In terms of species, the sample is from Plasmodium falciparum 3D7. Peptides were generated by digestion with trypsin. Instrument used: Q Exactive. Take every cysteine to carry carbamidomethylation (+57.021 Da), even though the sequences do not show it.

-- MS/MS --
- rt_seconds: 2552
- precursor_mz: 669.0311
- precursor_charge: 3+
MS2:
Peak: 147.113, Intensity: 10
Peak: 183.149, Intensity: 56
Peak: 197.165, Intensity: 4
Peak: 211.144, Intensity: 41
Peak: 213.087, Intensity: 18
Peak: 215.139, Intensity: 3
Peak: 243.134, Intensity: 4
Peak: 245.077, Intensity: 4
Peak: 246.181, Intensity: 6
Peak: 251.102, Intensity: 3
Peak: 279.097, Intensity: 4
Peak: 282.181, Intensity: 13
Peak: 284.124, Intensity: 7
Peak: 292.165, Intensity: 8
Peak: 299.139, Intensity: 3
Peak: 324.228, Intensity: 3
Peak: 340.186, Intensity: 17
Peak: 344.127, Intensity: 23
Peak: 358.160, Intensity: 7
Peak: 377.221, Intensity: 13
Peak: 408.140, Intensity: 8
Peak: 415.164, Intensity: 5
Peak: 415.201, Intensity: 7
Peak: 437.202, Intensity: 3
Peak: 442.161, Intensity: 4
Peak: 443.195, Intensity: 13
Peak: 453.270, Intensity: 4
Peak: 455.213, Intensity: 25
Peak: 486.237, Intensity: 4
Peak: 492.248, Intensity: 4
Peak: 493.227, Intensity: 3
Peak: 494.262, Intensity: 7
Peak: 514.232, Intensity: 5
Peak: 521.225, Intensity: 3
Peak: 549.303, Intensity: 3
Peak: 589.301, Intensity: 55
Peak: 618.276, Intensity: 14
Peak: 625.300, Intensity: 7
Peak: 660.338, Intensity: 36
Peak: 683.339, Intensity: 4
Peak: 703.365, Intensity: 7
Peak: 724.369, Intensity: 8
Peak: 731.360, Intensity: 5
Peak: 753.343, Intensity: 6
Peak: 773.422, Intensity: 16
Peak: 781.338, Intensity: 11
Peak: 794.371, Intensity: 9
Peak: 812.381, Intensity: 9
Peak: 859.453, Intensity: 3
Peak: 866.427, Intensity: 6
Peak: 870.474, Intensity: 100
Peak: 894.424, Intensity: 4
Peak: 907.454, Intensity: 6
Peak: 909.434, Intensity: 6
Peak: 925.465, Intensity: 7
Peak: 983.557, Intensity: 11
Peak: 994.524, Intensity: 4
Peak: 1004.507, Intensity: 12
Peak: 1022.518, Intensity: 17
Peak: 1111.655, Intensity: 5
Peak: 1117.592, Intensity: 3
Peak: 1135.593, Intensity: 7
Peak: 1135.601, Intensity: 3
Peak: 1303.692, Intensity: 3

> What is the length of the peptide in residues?
17 residues long.

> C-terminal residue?
K, lysine.

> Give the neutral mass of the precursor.
2004.071 Da; that is (m/z − 1.00728) times 3.

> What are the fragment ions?
- 147.113: y1 +K
- 246.181: y2 +V
- 377.221: y3 +M
- 492.248: y4 +D
- 589.301: y5 +P
- 660.338: y6 +A
- 773.422: y7 +L
- 870.474: y8 +P
- 983.557: y9 +L
- 1111.655: y10 +K
- 211.144: b2 +LP
- 324.228: b3 +L
- 453.270: b4 +E
- 731.360: b6 +DY
- 894.424: b7 +Y
- 1022.518: b8 +K
- 1135.601: b9 +L
- 1004.507: b8-H2O
- 1117.592: b9-H2O
- 183.149: a2
- 703.365: a6
- 866.427: a7
- 994.524: a8
- 213.087: int(PD)
- 215.139: int(LE-CO)
- 243.134: int(LE)
- 245.077: int(ED)
- 251.102: int(DY-CO)
- 279.097: int(DY)
- 282.181: int(PLA)
- 284.124: int(APD)
- 292.165: int(YK)
- 340.186: int(PLE)
- 344.127: int(PDM)
- 358.160: int(LED)
- 408.140: int(EDY)
- 415.164: int(APDM)
- 442.161: int(DYY)
- 443.195: int(PDMV)
- 455.213: int(PLED)
- 494.262: int(PLAPD)
- 521.225: int(LEDY)
- 618.276: int(PLEDY)
- 625.300: int(PLAPDM)
- 781.338: int(PLEDYY)

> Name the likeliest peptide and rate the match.
* LPLEDYYKLPLAPDMVK: firm, 99%

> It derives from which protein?
RhopH2 (rhoph2, B0M158), residues 927 to 943.